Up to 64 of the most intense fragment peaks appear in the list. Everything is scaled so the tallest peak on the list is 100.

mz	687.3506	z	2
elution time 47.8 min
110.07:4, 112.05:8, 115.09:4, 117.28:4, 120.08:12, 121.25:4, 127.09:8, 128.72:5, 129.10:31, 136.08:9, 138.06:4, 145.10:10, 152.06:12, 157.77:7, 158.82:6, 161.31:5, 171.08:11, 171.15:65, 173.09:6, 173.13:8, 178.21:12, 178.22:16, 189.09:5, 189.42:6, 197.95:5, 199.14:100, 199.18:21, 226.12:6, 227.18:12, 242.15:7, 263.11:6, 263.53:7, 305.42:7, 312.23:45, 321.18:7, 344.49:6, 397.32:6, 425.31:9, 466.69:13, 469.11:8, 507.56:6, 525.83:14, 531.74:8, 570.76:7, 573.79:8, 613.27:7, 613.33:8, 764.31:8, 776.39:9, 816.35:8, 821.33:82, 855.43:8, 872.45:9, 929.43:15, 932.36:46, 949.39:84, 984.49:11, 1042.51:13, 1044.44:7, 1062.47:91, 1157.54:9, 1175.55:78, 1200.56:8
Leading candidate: VVLLQGTREEDD
Confidence: 0.90
Modifications: none
Calculated mass: 1372.6834 Da
Precursor mass error: +2.3 ppm
Bonds covered: 5 of 11
Source protein: Annexin A6 (ANXA6, P08133)
Protein's organism: Homo sapiens
Measured neutral mass: 1372.687 Da
Fragment matches: 171.15 (a2), 199.14 (b2), 199.18 (internal-LL-CO), 227.18 (internal-LL), 242.15 (internal-LQ), 312.23 (b3), 397.32 (a4), 425.31 (b4), 531.74 (y9²⁺), 764.31 (y6), 821.33 (y7), 932.36 (y8-NH3), 949.39 (y8), 1062.47 (y9), 1157.54 (y10-H2O), 1175.55 (y10)

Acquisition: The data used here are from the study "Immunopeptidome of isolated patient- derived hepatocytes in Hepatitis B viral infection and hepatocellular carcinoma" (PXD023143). The sample derives from Homo sapiens. Recorded for this sample: extract: HLA-I bound peptides (immunoprecipitation). These peptides were analyzed without prior protease digestion. The measurements used Orbitrap Fusion Lumos as the mass spectrometer and HCD for fragmentation.